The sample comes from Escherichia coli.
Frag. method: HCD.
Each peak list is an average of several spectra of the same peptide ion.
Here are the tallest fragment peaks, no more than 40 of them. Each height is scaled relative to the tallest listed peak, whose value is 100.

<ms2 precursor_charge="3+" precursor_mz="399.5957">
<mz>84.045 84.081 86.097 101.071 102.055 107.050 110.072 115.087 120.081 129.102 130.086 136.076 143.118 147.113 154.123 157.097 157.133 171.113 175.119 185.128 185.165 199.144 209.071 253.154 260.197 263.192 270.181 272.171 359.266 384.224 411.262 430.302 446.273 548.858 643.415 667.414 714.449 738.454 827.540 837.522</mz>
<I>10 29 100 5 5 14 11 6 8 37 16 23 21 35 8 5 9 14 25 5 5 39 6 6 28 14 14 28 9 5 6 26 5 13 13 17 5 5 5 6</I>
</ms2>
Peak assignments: y1 +K (147.11), y2 +I (260.20), y3 +V (359.27), y4 +A (430.30), y7 +GGV (643.42), y8 +A (714.45), y9 +L (827.54), b2 +VA (171.11), y1-H2O (129.10), y1-NH3 (130.09), a2 (143.12), internal GV (157.10), internal LA-CO (157.13), internal LA (185.13), internal VAV (270.18), K-NH3 immonium (84.08), L/I immonium (86.10)
Proposed peptides:
1. VAK[Propionamide]LAGGVAVIK, confident
Mods: propionamide on K3; Calculated mass: 1195.7652 Da; Share of listed intensity explained: 58%; Bond coverage: 8 of 11; Order taken from the database: V1-A2, G6-V8